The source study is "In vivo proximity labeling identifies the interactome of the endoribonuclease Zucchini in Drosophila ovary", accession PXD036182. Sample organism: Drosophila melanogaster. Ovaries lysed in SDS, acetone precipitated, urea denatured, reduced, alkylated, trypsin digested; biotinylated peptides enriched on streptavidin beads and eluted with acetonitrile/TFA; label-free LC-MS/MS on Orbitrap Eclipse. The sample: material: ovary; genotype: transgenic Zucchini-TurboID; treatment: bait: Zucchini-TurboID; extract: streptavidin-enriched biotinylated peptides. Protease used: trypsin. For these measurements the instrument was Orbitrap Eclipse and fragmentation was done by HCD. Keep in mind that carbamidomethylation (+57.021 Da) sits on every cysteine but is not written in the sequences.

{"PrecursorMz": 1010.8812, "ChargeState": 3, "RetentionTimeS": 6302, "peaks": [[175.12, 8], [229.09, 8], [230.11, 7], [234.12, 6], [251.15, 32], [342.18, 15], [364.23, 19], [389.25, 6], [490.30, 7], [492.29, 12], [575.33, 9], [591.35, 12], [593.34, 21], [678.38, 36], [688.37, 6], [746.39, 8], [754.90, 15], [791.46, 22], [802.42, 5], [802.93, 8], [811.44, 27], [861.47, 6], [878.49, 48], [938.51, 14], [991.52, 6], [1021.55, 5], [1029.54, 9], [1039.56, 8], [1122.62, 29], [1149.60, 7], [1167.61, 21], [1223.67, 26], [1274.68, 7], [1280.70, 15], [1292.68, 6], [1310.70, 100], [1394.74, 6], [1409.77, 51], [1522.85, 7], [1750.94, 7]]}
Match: LHIQTPTFTQINNLVSTIMSLSTTTLR [secure, 99%]
Mods: none; Molecular formula: C133H224N36O42S; Precursor mass error: -0.1 ppm; Matched intensity: 97%; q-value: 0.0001; Taxon: Drosophila melanogaster
Peak identities:
| m/z | ion |
|---|---|
| 1310.70 | y_12+ |
| 1409.77 | y_13+ |
| 878.49 | y_8+ |
| 678.38 | y_6+ |
| 251.15 | b_2+ |
| 1122.62 | y_10+ |
| 811.44 | b_14++ |
| 1223.67 | y_11+ |
| 791.46 | y_7+ |
| 1167.61 | b_10+ |
| 593.34 | b_5+ |
| 364.23 | b_3+ |
| 754.90 | b_13++ |
| 1280.70 | b_11+ |
| 342.18 | internal INN |
| 938.51 | b_8+ |
| 591.35 | y_5+ |
| 492.29 | b_4+ |
| 575.33 | b_5-H2O+ |
| 1039.56 | b_9+ |
| 746.39 | b_13-NH3++ |
| 175.12 | y_1+ |
| 802.93 | b_14-NH3++ |
| 229.09 | internal NN |
| 1149.60 | b_10-H2O+ |
| 1522.85 | y_14+ |
| 1750.94 | y_16+ |
| 490.30 | y_4+ |
| 230.11 | internal QT |
| 1292.68 | y_12-H2O+ |
| 1394.74 | b_12+ |
| 688.37 | internal PTFTQI |
| 861.47 | y_8-NH3+ |
| 389.25 | y_3+ |
| 991.52 | y_9-H2O+ |
| 1021.55 | b_9-H2O+ |
| 802.42 | b_14-H2O++ |